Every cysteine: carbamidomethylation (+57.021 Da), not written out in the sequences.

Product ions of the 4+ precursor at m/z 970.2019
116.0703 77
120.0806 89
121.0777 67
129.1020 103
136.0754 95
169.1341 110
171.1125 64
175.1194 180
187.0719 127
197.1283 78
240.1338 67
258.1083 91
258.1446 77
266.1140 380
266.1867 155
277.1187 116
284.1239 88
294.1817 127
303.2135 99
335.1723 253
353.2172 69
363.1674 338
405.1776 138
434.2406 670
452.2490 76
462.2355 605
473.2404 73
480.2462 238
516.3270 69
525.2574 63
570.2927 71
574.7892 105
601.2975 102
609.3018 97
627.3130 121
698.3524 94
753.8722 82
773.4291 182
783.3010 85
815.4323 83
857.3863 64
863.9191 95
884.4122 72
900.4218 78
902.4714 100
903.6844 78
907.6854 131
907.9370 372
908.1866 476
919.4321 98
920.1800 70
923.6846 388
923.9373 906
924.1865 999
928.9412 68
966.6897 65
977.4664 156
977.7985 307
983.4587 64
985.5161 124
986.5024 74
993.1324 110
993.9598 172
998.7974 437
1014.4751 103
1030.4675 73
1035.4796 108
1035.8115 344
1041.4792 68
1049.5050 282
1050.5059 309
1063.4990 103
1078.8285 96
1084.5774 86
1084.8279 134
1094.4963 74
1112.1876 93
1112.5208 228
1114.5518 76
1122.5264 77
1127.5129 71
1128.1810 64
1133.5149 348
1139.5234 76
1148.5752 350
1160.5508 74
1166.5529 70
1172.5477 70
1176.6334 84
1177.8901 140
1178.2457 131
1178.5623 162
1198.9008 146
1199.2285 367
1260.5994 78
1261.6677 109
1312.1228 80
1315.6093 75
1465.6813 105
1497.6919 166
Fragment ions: y(1)+ (175.1194), y(2)+ (303.2135), y(4)+ (516.3270), y(6)+ (773.4291), y(7)+ (902.4714), y(8)+ (1049.5050), y(8)++ (525.2574), y(9)+ (1148.5752), y(9)++ (574.7892), y(10)+ (1261.6677), y(12)++ (753.8722), y(14)++ (863.9191), y(16)++ (993.9598), y(17)++ (1050.5059), y(18)++ (1114.5518), y(20)++ (1260.5994), y(24)++ (1497.6919), y(24)+++ (998.7974), y(25)+++ (1041.4792), y(27)+++ (1133.5149), y(28)+++ (1166.5529), y(29)+++ (1198.9008), y(30)++++ (923.6846), b(2)+ (187.0719), b(3)+ (284.1239), b(5)+ (480.2462), b(6)+ (627.3130), b(8)+ (884.4122), y(8)-CH4SO+ (985.5161), y(9)-CH4SO+ (1084.5774), y(15)-H2O++ (919.4321), y(24)-CH4SO++ (1465.6813), b(3)-H2O+ (266.1140), b(4)-H2O+ (363.1674), b(5)-H2O+ (462.2355), b(6)-H2O+ (609.3018), a(5)+ (452.2490), internal PPV (294.1817), internal FEQ (405.1776), internal PVFE (473.2404), internal PPVFE (570.2927), internal PVFEQ (601.2975), internal PPVFEQ (698.3524), F immonium (120.0806), Y immonium (136.0754), y(30)++++ isotope (923.9373), y(30)++++ 2nd isotope (924.1865), y(29)+++ isotope (1199.2285)
First choice: EGPPVFEQPEM(ox)TYEKLMEYGNMLVM(ox)EQENVKR
Estimated confidence: confident
Mods: oxidation on M11 and oxidation on M25 | Chemical formula: C168H261N41O56S4 | Theoretical neutral mass: 3876.7719 Da | Explained intensity: 59% | Bond coverage: 21 of 31 | Protein match: Ribulose bisphosphate carboxylase/oxygenase activase, chloroplastic (RCA, P10896) | Position in protein: 378-409 | Species: Arabidopsis thaliana

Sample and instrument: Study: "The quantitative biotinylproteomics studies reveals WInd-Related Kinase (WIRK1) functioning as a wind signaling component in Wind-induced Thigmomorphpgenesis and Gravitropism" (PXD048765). The sample was sourced from Arabidopsis thaliana. The mass spectrometer used for acquisition was Orbitrap Fusion Lumos.